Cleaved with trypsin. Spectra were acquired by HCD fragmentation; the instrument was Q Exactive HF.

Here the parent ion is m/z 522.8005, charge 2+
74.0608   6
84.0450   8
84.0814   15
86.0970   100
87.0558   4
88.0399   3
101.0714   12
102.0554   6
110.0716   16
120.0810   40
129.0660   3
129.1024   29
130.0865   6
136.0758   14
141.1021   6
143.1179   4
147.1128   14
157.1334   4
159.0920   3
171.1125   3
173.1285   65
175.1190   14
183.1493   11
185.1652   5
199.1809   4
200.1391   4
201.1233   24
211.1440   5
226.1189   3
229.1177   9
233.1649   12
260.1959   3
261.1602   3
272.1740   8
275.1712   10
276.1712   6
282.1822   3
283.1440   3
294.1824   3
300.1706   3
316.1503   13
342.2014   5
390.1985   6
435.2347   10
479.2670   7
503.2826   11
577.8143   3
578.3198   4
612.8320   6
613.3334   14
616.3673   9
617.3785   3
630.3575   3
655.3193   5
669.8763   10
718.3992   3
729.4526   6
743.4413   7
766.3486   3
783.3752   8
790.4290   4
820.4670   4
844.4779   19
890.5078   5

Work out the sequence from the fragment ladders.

The 2+ precursor ion, m/z 522.8005, has neutral mass 1043.586 Da.

The y series is read from the C-terminus and starts from water plus a proton (19.018):
y1 147.1128: +128.0950 = K
y? 275.1712: +128.0584 = a mass that would fit Q, or A + G
y? 390.1985: +115.0273 = D
y? 503.2826: +113.0841 = L/I
y? 616.3673: +113.0847 = L/I
y? 729.4526: +113.0853 = L/I
y? 844.4779: +115.0253 = D
Gap between the last y ion and the whole peptide (MH+): 200.12 = a mass that would fit L/I + S, or T + V

In the b series, reading runs from the N-terminus and begins at a proton (1.007):
b2 201.1233: +200.1160 = a mass that would fit L/I + S, or T + V
b3 316.1503: +115.0270 = D

Putting the steps together: {200.1160}DLLLD{128.0584}K. This is not a full sequence. Read L as L or I.

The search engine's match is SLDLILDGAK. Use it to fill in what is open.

SL weighs 200.116, for the gap of 200.1160.
GA weighs 128.059, for the gap of 128.0584.
The peptide's calculated mass is 1043.586 Da.

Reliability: 99%
Interpreted peaks:
  84.0814 immonium K-NH3
  86.0970 immonium L/I
  88.0399 immonium D
  101.0714 GA-CO internal
  129.0660 GA internal
  129.1024 y1-H2O+
  130.0865 y1-NH3+
  147.1128 y1+
  173.1285 a2+
  200.1391 y2-H2O+
  201.1233 b2+
  229.1177 LD internal
  275.1712 y3+
  300.1706 y6-NH3++
  316.1503 b3+
  342.2014 LDL internal
  390.1985 y4+
  503.2826 y5+
  616.3673 y6+
  729.4526 y7+
  844.4779 y8+